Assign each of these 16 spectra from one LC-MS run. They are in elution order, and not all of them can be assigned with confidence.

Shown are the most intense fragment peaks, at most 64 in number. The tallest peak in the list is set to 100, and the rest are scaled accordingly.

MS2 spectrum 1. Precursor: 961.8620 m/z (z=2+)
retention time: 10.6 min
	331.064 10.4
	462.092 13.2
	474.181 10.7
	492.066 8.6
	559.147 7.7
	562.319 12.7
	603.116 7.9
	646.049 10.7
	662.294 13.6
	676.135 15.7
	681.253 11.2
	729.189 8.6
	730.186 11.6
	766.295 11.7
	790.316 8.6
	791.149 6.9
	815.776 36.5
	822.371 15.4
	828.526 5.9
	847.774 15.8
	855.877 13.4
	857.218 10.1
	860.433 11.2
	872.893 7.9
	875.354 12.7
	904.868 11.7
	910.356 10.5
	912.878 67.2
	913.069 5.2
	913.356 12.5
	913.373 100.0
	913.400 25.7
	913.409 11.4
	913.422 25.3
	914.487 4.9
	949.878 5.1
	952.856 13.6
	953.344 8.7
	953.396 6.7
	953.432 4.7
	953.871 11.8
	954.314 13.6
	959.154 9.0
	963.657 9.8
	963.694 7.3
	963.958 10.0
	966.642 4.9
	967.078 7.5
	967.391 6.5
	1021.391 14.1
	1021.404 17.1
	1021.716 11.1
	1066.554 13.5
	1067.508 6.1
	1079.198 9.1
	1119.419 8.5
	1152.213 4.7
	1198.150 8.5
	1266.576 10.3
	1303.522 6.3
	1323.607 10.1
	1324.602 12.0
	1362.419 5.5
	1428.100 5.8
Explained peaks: 562.319 y5 | 1266.576 y12 | 1323.607 y13 +G | 662.294 y13(2+) | 857.218 b8 | 815.776 b16-H2O(2+) | 912.878 prec-H3PO4(2+) | 952.856 prec-H2O(2+) | 953.344 prec-NH3(2+) | 913.373 prec-H3PO4(2+) isotope | 1324.602 y13 isotope
Proposed sequence: HS(ph)AGS(ph)GAEESNSSSTVQK
Estimated probability: 55%

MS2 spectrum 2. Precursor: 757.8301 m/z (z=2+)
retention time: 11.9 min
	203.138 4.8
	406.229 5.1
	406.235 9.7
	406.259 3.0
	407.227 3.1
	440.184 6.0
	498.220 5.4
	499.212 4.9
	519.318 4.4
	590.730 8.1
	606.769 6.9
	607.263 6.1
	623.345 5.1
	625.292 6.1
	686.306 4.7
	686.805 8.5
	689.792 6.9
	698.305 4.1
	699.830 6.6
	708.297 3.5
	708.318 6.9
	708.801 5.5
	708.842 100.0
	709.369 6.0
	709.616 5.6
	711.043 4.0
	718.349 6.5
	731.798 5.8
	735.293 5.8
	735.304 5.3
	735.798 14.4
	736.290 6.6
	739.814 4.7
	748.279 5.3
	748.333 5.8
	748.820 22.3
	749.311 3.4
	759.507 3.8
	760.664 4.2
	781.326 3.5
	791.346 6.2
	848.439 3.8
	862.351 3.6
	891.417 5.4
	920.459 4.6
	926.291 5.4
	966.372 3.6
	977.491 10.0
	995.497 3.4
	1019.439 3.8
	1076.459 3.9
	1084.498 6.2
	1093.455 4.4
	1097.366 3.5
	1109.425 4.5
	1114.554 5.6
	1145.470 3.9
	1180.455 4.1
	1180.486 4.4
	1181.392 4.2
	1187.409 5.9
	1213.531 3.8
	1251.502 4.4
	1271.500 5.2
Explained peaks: 406.229 y4 | 519.318 y5 +L | 686.306 y6 +S(ph) | 606.769 y12(2+) | 440.184 b4 | 1109.425 b11 | 1180.455 b12 +A | 590.730 b12(2+) | 920.459 y10-H3PO4 | 977.491 y11-H3PO4 | 1114.554 y12-H3PO4 | 708.842 prec-H3PO4(2+) | 748.820 prec-H2O(2+) | 749.311 prec-NH3(2+)
Proposed sequence: SSQHGGSSTS(ph)LASTK
Estimated probability: 40%
Alternative assignments: SSQHGGSS(ph)TSLASTK (confidence 25%); SSQHGGS(ph)STSLASTK (confidence 20%); SSQHGGSST(ph)SLASTK (confidence 10%)
The peaks do not settle the modification site.

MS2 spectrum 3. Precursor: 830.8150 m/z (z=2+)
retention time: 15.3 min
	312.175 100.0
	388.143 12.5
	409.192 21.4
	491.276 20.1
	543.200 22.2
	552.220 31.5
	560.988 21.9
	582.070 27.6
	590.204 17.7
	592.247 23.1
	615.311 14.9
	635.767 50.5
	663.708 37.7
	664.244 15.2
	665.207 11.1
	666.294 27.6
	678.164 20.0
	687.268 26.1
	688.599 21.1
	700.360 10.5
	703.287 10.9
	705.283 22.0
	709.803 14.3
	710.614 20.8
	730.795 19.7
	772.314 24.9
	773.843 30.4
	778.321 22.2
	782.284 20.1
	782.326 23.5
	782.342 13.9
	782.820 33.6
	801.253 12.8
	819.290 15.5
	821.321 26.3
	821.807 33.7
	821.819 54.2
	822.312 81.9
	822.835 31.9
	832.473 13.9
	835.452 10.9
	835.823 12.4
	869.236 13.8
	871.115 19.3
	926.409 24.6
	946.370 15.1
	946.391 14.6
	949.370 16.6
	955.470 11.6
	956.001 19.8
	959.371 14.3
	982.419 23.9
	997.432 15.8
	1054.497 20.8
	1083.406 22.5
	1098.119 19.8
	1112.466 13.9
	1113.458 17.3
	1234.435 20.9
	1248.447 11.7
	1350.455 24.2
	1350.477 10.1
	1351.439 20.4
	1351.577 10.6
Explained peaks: 312.175 y2 +HR | 997.432 y8 | 1112.466 y9 +D | 592.247 y10(2+) +A | 1350.477 y11 +S(ph) | 801.253 b6 | 1234.435 b10 | 409.192 y3-H2O | 703.287 b6-H3PO4 | 821.807 prec-H2O(2+) | 822.312 prec-NH3(2+)
Proposed sequence: YFS(ph)ADHC(cam)SSVDHR
Estimated probability: 70%
Alternative assignments: Y(ph)FSADHC(cam)SSVDHR (confidence 30%)
The peaks do not settle the modification site.

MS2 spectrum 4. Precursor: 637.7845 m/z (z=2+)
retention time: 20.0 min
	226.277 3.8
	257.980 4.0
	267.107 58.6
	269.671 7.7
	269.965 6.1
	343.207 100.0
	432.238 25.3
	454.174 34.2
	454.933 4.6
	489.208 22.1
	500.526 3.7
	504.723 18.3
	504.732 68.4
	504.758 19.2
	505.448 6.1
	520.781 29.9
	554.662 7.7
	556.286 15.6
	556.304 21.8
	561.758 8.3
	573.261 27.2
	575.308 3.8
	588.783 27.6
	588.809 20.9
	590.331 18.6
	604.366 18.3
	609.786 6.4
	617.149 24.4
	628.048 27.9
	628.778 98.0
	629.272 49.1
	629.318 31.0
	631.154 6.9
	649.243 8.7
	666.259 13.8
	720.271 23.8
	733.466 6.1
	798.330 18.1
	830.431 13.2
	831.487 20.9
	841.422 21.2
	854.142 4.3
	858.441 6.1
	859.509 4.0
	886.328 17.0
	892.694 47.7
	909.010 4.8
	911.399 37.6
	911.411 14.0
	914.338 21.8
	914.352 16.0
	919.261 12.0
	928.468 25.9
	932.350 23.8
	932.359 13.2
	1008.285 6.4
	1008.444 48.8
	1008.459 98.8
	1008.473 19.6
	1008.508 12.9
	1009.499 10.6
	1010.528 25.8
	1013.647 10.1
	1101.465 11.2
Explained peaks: 343.207 y3 +PAR | 798.330 y6 +Y(ph)PD | 911.399 y7 +I | 1008.459 y8 +P | 504.732 y8(2+) | 573.261 y9(2+) +H | 267.107 b2 +EH | 720.271 b5 +PIY(ph) | 932.359 b7 +PD | 914.338 b7-H2O | 588.783 prec-H3PO4(2+) | 628.778 prec-H2O(2+) | 629.272 prec-NH3(2+) | 454.174 int(PIY(ph)) | 666.259 int(PIY(ph)PD)
Proposed sequence: EHPIY(ph)PDPAR
Estimated probability: 99%

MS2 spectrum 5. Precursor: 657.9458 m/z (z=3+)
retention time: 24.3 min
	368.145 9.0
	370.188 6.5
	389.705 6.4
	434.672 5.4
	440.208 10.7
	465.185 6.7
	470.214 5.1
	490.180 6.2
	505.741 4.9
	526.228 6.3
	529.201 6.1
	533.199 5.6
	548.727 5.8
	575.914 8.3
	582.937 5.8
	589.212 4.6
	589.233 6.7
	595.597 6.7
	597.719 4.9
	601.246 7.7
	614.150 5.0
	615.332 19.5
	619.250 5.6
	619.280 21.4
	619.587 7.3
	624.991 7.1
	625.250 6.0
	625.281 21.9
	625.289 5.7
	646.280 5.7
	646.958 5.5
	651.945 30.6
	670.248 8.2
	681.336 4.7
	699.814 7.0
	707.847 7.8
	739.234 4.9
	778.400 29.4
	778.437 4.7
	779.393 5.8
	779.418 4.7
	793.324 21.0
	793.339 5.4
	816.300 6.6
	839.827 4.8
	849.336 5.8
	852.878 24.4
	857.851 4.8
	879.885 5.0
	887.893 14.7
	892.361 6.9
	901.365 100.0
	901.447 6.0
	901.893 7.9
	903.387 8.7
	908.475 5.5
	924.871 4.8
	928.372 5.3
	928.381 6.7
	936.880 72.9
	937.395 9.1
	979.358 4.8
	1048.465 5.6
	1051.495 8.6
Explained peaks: 615.332 y5 | 778.400 y6 +Y | 389.705 y6(2+) | 1051.495 y9 +GSE | 793.324 y13(2+) | 857.851 y14(2+) +E | 901.365 y15(2+) +S | 601.246 y15(3+) | 936.880 y16(2+) +A | 625.289 b6 | 533.199 b10(2+) | 597.719 b11(2+) +E | 625.281 y11-H3PO4(2+) | 849.336 y14-NH3(2+) | 892.361 y15-H2O(2+) | 887.893 y16-H3PO4(2+) | 928.372 y16-NH3(2+) | 548.727 b11-H3PO4(2+) | 670.248 b12-H2O(2+) | 651.945 prec-H2O(3+)
Proposed sequence: VASETHS(ph)EGSEYEELPK
Estimated probability: 85%
Alternative assignments: VASETHSEGS(ph)EYEELPK (confidence 10%)
The peaks do not settle the modification site.

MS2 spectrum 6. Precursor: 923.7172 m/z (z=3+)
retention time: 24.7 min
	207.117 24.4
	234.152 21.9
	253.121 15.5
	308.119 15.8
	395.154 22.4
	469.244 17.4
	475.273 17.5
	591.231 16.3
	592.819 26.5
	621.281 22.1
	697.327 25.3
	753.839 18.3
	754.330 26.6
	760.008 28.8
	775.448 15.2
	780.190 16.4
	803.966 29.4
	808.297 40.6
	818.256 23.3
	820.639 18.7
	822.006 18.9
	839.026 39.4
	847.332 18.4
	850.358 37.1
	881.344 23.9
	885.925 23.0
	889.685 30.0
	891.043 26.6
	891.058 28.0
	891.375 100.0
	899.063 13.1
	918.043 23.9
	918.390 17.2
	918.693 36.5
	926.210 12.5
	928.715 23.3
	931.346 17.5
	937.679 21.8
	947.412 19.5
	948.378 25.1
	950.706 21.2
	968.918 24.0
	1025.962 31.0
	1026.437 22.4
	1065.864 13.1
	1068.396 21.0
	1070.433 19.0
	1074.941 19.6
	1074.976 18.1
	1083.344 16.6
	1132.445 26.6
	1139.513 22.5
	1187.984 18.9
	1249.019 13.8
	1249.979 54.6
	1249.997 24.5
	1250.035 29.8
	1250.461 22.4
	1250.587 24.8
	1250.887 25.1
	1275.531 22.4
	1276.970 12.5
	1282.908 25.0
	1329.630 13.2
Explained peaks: 968.918 y17(2+) | 1026.437 y18(2+) +D | 1074.941 y19(2+) +P | 1187.984 y21(2+) +PE | 308.119 b3 +GYS | 395.154 b4 +S | 1025.962 y19-H3PO4(2+) | 1249.019 b24-H3PO4(2+) | 891.058 prec-H3PO4(3+) | 918.043 prec-NH3(3+)
Proposed sequence: GYSSPEPDIQDSSGSEAQS(ph)VKPS(ph)TR
Estimated probability: 25%
Alternative assignments: GYSSPEPDIQDSSGS(ph)EAQS(ph)VKPSTR (confidence 15%); GYSSPEPDIQDSSGSEAQS(ph)VKPST(ph)R (confidence 10%); GYSSPEPDIQDSSGSEAQSVKPS(ph)T(ph)R (confidence 10%)
The peaks do not settle the modification site.

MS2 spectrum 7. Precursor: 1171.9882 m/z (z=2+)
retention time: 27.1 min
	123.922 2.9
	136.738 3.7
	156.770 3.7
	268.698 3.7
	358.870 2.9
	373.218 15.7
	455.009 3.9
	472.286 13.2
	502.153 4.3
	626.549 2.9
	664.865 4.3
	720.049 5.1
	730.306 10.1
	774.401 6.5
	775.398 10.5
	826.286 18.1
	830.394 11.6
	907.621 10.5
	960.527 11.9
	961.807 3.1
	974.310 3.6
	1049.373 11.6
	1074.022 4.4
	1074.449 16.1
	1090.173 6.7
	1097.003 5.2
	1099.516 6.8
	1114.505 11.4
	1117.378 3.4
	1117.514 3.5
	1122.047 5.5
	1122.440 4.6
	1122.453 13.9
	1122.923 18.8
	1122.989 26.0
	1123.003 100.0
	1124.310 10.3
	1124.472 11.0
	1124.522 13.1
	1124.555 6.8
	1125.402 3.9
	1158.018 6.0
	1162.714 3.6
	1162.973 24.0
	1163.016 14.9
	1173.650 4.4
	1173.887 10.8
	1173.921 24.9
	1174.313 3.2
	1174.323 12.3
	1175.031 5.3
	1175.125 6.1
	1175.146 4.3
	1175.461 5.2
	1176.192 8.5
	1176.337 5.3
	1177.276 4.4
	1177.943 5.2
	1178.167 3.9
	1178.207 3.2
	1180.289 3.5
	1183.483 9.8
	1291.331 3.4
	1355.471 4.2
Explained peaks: nothing assigned
Proposed sequence: none found

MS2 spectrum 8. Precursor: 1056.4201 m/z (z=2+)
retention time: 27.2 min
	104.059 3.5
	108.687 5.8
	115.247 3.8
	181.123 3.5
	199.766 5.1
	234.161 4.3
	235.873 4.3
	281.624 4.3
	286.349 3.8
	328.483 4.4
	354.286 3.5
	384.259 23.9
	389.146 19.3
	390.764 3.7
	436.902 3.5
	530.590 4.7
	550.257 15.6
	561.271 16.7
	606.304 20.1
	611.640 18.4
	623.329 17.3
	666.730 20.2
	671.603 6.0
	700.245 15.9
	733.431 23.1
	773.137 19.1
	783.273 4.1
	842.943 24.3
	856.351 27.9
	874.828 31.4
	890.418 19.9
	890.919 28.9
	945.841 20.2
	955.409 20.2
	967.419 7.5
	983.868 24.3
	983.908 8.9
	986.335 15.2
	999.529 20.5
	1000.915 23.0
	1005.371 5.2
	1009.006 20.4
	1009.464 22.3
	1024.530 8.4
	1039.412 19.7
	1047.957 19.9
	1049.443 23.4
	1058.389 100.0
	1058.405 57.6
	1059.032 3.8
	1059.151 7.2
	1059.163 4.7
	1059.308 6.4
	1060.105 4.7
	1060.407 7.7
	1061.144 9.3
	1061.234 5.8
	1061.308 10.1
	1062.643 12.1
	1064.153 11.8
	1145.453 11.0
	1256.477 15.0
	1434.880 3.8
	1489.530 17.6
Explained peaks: 856.351 y6 | 1489.530 y10 | 623.329 b5 | 967.419 b7 +TY(ph) | 1256.477 b9 +C(cam)E
Proposed sequence: LHC(cam)IVTY(ph)C(cam)EYC(cam)QEEK
Estimated probability: 55%

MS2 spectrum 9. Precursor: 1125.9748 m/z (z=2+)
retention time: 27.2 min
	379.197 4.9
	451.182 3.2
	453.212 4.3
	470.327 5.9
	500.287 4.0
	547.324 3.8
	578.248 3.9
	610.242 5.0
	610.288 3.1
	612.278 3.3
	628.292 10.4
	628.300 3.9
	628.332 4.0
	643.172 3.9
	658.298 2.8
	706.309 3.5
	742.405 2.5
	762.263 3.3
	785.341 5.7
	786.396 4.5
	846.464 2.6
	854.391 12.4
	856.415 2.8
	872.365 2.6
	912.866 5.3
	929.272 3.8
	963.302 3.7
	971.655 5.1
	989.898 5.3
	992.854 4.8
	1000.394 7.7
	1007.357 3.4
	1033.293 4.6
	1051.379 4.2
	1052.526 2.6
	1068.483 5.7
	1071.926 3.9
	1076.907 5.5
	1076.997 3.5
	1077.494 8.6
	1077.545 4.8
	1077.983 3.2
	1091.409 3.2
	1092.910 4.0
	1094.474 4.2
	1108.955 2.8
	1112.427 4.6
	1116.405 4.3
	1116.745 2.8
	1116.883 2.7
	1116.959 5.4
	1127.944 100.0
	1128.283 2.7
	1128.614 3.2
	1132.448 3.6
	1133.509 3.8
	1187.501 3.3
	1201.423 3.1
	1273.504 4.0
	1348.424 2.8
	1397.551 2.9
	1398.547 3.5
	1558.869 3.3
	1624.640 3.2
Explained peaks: 453.212 y3 +DYR | 1201.423 y9 | 1397.551 y11 +PV | 628.292 b7 | 854.391 b9 +PE | 706.309 y6-H2O | 610.288 b7-H2O | 1076.997 prec-H3PO4(2+) | 1116.959 prec-H2O(2+) | 1077.494 prec-H3PO4(2+) isotope | 1398.547 y11 isotope
Proposed sequence: GPVSGTEPEPVYS(ph)M(ox)EAADYR
Estimated probability: 40%
Alternative assignments: GPVSGTEPEPVY(ph)SM(ox)EAADYR (confidence 20%)
The peaks do not settle the modification site.

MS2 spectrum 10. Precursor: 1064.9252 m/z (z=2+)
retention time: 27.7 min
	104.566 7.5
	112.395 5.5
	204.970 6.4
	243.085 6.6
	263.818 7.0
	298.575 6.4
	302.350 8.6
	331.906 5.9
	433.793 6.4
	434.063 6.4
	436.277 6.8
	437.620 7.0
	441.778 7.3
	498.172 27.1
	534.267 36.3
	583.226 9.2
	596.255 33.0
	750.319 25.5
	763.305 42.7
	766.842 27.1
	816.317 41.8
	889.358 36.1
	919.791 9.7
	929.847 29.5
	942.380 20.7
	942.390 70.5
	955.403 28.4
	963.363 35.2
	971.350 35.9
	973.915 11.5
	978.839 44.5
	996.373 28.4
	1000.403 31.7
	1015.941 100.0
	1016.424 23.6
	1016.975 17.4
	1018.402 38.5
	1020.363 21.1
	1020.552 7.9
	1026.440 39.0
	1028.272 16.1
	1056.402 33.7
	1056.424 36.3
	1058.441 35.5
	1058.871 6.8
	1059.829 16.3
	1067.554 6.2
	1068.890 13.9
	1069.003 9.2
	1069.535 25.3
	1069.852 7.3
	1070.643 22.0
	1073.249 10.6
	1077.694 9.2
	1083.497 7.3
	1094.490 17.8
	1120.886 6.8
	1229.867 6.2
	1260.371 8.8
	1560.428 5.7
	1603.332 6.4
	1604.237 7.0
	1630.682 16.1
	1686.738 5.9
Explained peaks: 750.319 y7 | 1094.490 y10 +KSE | 889.358 y15(2+) | 596.255 b5 | 963.363 b16(2+) | 766.842 y14-H3PO4(2+) | 1015.941 prec-H3PO4(2+) | 1056.402 prec-NH3(2+)
Proposed sequence: MGYFPT(ph)EEKSETDENSGK
Estimated probability: 45%
Alternative assignments: MGYFPTEEKS(ph)ETDENSGK (confidence 40%); MGYFPTEEKSETDENS(ph)GK (confidence 5%)
The peaks do not settle the modification site.

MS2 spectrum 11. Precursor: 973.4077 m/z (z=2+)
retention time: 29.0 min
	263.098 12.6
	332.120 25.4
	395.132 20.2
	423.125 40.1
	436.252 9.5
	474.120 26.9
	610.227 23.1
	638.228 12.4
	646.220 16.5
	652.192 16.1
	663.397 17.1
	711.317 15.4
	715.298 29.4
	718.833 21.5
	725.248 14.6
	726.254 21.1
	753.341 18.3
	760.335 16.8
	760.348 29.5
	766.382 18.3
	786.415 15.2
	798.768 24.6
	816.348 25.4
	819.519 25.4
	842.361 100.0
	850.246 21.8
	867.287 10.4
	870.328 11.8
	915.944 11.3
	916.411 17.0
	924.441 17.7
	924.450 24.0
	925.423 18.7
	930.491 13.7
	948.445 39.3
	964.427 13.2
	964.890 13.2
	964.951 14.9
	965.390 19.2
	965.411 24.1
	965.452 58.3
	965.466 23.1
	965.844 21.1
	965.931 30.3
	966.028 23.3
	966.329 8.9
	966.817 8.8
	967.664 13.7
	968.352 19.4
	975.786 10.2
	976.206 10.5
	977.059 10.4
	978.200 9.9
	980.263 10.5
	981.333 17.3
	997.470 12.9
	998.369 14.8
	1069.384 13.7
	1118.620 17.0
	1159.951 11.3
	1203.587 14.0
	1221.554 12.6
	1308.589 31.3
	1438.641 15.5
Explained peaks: 948.445 y7 | 1221.554 y9 +C(cam)L | 1308.589 y10 +S | 718.833 y11(2+) +Q | 842.361 y13(2+) +C(cam)S | 263.098 b2 +DF | 638.228 b5 +C(cam)SQ | 725.248 b6 +S | 998.369 b8 +C(cam)L | 753.341 y12-H2O(2+) | 867.287 b7-H2O | 981.333 b8-NH3 | 395.132 a3 | 610.227 a5 | 964.890 prec-NH3(2+) | 965.390 prec-NH3(2+) isotope
Proposed sequence: DFC(cam)SQSC(cam)LSTY(ph)ELKK
Estimated probability: 90%

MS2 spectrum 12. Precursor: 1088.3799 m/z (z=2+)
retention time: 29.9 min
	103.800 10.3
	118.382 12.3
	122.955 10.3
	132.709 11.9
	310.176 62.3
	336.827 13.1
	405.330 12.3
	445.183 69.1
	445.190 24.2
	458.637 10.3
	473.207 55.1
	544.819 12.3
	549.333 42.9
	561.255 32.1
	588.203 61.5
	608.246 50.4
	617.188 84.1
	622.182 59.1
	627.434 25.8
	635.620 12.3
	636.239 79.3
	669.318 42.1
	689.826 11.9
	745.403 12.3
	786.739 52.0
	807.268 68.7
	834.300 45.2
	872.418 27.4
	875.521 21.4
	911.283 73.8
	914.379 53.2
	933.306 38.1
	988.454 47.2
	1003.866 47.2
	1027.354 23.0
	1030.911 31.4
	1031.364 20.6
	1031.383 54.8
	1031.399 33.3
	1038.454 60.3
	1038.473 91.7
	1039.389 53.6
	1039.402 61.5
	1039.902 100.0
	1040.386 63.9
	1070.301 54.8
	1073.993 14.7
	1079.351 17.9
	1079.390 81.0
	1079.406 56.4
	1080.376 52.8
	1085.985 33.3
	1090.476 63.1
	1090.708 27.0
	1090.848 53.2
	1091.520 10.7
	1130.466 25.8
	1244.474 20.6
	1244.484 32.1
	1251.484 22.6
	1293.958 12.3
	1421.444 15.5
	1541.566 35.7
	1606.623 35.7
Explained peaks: 310.176 y2 +YK | 669.318 y5 +TEE | 1244.484 y10 | 1039.389 prec-H3PO4(2+) | 1079.390 prec-H2O(2+)
Proposed sequence: GDNWY(ph)SEDEDTDTEEYK
Estimated probability: 40%
Alternative assignments: GDNWYS(ph)EDEDTDTEEYK (confidence 20%)
The peaks do not settle the modification site.

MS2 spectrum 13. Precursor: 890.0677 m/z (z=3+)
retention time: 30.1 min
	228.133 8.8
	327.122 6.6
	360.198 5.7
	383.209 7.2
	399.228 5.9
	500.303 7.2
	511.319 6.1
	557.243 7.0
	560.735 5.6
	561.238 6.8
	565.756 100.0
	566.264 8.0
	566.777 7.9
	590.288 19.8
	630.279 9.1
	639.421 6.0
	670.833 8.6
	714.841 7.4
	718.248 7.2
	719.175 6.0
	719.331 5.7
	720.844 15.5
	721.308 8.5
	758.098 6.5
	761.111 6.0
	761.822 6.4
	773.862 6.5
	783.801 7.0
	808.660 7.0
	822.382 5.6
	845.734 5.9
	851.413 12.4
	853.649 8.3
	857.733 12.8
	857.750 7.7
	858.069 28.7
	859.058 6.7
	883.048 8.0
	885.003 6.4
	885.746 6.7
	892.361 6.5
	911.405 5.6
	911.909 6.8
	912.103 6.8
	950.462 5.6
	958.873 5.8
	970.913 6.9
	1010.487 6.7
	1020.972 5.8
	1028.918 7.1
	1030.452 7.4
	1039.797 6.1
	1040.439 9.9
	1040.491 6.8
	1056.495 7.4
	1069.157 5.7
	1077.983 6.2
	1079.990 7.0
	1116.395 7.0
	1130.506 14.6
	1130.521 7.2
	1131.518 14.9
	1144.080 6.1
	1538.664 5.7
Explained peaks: 360.198 y3 +GQR | 590.288 y5 +TE | 1130.506 y10 | 565.756 y10(2+) | 1538.664 b15 | 557.243 y10-NH3(2+) | 783.801 y14-NH3(2+) | 1131.518 y10 isotope
Proposed sequence: EGVILTNESAAS(ph)TGQPDNDVTEGQR
Estimated probability: 20%
Alternative assignments: EGVILTNES(ph)AASTGQPDNDVTEGQR (confidence 15%); EGVILT(ph)NESAASTGQPDNDVTEGQR (confidence 10%); EGVILTNESAAST(ph)GQPDNDVTEGQR (confidence 10%)
The peaks do not settle the modification site.

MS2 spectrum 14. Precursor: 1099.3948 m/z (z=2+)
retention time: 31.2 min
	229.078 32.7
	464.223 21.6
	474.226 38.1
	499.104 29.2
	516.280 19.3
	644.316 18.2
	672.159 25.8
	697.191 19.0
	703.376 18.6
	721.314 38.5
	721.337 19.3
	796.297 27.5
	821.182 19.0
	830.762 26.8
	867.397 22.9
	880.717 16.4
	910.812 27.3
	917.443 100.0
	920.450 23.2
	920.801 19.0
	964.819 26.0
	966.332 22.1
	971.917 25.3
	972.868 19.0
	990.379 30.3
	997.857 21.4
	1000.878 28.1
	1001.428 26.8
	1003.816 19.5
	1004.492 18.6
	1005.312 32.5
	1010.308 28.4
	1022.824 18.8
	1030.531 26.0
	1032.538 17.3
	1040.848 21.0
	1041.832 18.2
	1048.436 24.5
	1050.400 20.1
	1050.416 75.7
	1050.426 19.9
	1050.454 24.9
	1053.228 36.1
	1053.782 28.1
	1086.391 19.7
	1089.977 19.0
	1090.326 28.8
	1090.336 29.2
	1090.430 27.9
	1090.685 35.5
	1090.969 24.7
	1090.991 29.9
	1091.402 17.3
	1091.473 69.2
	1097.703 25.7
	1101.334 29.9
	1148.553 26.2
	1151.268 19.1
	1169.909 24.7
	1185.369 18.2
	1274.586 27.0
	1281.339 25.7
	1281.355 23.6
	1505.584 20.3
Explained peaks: 721.314 y6 | 917.443 y8 +PV | 1274.586 y11 +EDL | 499.104 b4 | 1053.228 b8 | 1281.339 b10 +DL | 1050.400 prec-H3PO4(2+)
Proposed sequence: S(ph)DSES(ph)EEEDLPVGEEVC(cam)K
Estimated probability: 70%
Alternative assignments: S(ph)DS(ph)ESEEEDLPVGEEVC(cam)K (confidence 10%); SDS(ph)ES(ph)EEEDLPVGEEVC(cam)K (confidence 5%)
The peaks do not settle the modification site.

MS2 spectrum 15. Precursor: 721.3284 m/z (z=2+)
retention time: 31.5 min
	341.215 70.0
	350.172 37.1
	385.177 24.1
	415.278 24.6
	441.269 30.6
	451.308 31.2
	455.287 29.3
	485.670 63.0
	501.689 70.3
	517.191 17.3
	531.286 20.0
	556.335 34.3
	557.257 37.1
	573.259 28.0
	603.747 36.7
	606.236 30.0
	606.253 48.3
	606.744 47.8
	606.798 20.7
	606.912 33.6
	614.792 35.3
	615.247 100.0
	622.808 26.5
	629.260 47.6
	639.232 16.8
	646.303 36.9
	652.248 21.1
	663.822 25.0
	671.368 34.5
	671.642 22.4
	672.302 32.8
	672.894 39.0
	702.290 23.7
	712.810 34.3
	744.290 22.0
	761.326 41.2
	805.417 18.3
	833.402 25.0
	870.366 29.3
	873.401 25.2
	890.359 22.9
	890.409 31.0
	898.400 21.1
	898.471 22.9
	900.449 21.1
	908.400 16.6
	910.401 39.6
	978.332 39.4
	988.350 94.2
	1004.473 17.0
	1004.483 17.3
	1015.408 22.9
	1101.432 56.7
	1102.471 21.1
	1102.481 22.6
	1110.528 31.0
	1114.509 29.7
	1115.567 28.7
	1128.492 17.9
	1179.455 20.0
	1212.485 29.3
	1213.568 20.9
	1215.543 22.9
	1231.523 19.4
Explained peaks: 629.260 y5 | 744.290 y6 +D | 988.350 y8 +ED | 1101.432 y9 +L | 615.247 y10(2+) +Q | 341.215 b3 +VLQ | 900.449 b8 | 531.286 y5-H3PO4 | 646.303 y6-H3PO4 | 761.326 y7-H3PO4 | 890.359 y8-H3PO4 | 485.670 y8-H2O(2+) | 1212.485 y10-NH3 | 606.253 y10-H2O(2+) | 606.744 y10-NH3(2+) | 622.808 y11-H3PO4(2+) | 1110.528 b10-H2O | 712.810 prec-NH3(2+)
Proposed sequence: VLQLEDDSLDS(ph)K
Estimated probability: 70%
Alternative assignments: VLQLEDDS(ph)LDSK (confidence 30%)
The peaks do not settle the modification site.

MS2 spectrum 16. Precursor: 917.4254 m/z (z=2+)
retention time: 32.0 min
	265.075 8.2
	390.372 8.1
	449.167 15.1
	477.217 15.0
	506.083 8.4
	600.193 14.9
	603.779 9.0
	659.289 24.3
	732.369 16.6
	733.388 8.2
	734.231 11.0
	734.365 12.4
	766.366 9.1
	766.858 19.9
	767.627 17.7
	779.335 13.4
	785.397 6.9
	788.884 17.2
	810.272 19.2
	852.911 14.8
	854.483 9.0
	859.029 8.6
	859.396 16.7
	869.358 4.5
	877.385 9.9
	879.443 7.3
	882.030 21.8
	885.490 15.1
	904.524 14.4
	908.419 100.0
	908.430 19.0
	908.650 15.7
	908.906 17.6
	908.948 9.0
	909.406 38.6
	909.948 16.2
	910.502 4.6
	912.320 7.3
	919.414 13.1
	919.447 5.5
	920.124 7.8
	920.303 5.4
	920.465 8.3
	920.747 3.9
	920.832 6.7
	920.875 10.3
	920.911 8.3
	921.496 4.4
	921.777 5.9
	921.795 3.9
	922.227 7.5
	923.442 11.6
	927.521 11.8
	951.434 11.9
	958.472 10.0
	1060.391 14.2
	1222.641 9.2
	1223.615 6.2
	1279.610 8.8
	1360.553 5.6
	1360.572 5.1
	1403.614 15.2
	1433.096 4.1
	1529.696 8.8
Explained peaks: 852.911 y14(2+) | 732.369 b6 | 958.472 b8 +PE | 908.419 prec-H2O(2+) | 908.906 prec-NH3(2+)
Proposed sequence: EELGFRPEY(ph)SASQLK
Estimated probability: 25%
Alternative assignments: EELGFRPEYSAS(ph)QLK (confidence 20%); EELGFRPEYS(ph)ASQLK (confidence 10%)
The peaks do not settle the modification site.

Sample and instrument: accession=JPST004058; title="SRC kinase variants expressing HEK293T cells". Taxon: Homo sapiens. Sample conditions: strain: HEK293T; material: cell lysate; extract: TiO2 phosphopeptide enrichment. Cleavage enzyme: trypsin.